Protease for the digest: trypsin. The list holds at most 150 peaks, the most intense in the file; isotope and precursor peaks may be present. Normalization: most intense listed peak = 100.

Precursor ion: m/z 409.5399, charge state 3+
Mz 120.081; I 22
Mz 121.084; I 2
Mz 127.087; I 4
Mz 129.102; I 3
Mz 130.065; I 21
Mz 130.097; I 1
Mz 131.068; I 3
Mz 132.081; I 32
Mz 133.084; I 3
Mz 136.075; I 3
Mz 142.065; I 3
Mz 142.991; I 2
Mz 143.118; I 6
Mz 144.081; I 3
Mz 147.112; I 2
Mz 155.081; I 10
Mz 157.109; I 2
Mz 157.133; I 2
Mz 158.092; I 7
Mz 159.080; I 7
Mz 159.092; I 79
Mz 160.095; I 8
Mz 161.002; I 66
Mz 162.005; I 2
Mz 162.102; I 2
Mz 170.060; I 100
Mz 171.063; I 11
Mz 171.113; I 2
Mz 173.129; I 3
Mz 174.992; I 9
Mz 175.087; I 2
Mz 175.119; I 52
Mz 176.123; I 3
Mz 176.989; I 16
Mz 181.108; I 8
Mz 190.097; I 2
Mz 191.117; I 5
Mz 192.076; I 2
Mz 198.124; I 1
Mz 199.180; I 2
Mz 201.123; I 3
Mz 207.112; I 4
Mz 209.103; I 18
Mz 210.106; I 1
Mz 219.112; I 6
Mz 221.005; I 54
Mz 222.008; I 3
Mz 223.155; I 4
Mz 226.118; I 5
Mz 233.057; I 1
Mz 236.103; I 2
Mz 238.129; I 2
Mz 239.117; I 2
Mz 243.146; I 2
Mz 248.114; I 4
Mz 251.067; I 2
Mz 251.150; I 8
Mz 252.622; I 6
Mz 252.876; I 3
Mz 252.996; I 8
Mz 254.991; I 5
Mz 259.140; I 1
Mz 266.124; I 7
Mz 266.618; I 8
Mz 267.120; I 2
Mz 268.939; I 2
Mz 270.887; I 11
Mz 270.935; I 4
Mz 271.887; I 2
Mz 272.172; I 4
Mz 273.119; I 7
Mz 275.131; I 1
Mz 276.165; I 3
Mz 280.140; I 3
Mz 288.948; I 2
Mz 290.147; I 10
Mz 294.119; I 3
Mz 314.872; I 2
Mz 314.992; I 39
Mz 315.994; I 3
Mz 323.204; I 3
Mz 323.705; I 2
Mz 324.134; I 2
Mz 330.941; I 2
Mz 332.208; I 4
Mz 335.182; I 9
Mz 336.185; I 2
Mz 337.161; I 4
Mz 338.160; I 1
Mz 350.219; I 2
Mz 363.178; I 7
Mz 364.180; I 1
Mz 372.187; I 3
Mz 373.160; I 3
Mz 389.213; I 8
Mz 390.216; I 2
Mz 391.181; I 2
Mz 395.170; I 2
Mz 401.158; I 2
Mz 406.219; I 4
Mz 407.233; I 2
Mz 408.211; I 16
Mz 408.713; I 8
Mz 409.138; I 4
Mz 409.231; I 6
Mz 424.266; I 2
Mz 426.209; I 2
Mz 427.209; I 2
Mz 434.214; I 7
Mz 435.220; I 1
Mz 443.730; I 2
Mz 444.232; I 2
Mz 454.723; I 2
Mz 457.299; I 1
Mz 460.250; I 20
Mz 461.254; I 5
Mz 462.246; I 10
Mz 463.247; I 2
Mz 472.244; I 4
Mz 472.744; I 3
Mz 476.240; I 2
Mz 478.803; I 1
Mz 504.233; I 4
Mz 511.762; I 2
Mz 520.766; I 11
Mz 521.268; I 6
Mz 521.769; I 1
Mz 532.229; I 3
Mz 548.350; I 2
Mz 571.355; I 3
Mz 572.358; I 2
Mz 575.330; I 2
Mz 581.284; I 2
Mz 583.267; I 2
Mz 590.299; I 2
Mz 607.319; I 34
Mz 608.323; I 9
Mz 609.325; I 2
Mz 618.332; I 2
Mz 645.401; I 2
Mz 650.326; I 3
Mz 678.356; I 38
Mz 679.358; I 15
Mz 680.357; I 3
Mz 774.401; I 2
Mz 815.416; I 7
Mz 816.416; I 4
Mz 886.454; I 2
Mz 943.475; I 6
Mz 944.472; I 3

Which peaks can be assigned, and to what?
y1 +R at 175.119 | y2 +D at 290.147 | y3 +V at 389.213 | y4 +A at 460.250 | y5 +F at 607.319 | y6 +A at 678.356 | y7 +H at 815.416 | y8 +A at 886.454 | y8++ at 443.730 | y9 +G at 943.475 | y9++ at 472.244 | y10++ +P at 520.766 | b5++ at 275.131 | y1-H2O at 157.109 | y1-NH3 at 158.092 | y2-NH3 at 273.119 | y3-NH3 at 372.187 | y10-H2O++ at 511.762 | int(PGA) at 226.118 | int(GAH) at 266.124 | int(AHA) at 280.140 | int(GAHA) at 337.161 | int(PGAH) at 363.178 | int(AHAF) at 427.209 | int(PGAHA) at 434.214 | int(PGAHAF) at 581.284 | Imm-F at 120.081 | Imm-W at 159.092 | Imm-F iso1 at 121.084 | Imm-W iso1 at 160.095 | y1 iso1 at 176.123 | int(PGAH) iso1 at 364.180 | y3 iso1 at 390.216 | int(PGAHA) iso1 at 435.220 | y8++ iso1 at 444.232 | y4 iso1 at 461.254 | y9++ iso1 at 472.744 | y10++ iso1 at 521.268 | y10++ iso2 at 521.769 | y5 iso1 at 608.323 | y5 iso2 at 609.325 | y6 iso1 at 679.358 | y6 iso2 at 680.357 | y7 iso1 at 816.416 | y9 iso1 at 944.472

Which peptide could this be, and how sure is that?
WPGAHAFAVDR
Assignment confidence: confident

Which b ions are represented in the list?
b5.

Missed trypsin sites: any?
No.